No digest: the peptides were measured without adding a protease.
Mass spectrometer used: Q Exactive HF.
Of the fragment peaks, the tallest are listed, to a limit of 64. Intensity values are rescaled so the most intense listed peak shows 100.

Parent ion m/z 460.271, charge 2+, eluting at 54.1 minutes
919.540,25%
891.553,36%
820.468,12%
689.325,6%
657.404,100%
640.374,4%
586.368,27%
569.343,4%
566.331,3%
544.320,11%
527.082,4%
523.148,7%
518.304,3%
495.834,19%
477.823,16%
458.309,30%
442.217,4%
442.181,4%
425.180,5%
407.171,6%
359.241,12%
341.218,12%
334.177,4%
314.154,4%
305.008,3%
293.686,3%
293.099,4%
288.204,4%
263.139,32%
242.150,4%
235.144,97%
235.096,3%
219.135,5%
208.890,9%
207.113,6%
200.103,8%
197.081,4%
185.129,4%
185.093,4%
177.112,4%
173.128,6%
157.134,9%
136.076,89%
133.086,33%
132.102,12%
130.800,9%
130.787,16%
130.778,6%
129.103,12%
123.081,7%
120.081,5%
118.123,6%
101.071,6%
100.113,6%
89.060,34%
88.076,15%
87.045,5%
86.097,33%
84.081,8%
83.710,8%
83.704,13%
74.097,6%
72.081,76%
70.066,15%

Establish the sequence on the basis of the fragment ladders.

Precursor neutral mass is 918.527 Da (m/z 460.271, charge state 2+).

y series, C-terminal residue first, counted from water plus a proton (19.018):
y1 132.102: +113.084 = L/I
y2 288.204: +156.102 = R
y3 359.241: +71.037 = A
y4 458.309: +99.068 = V
y5 586.368: +128.059 = Q
y6 657.404: +71.036 = A
y7 820.468: +163.064 = Y
What remains between the final y ion and the whole peptide (MH+)? 99.07 = V

b-ion ladder, read starting at the N-terminus, from a single proton (1.007):
b2 263.139: +262.132 = a gap, perhaps V + Y
b3 334.177: +71.038 = A

The matching sequence is VYAQVARL, which has a calculated mass of 918.529 Da. Note that the steps do not separate L from I.

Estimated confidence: 99%
Fragment ions: {"72.081": "immonium V", "86.097": "immonium L/I", "101.071": "immonium Q", "132.102": "y(1)", "136.076": "immonium Y", "200.103": "int. AQ", "235.144": "a(2)", "263.139": "b(2)", "288.204": "y(2)", "293.686": "y(5)++", "334.177": "b(3)", "359.241": "y(3)", "458.309": "y(4)", "569.343": "y(5)-NH3", "586.368": "y(5)", "640.374": "y(6)-NH3", "657.404": "y(6)", "820.468": "y(7)", "919.540": "p"}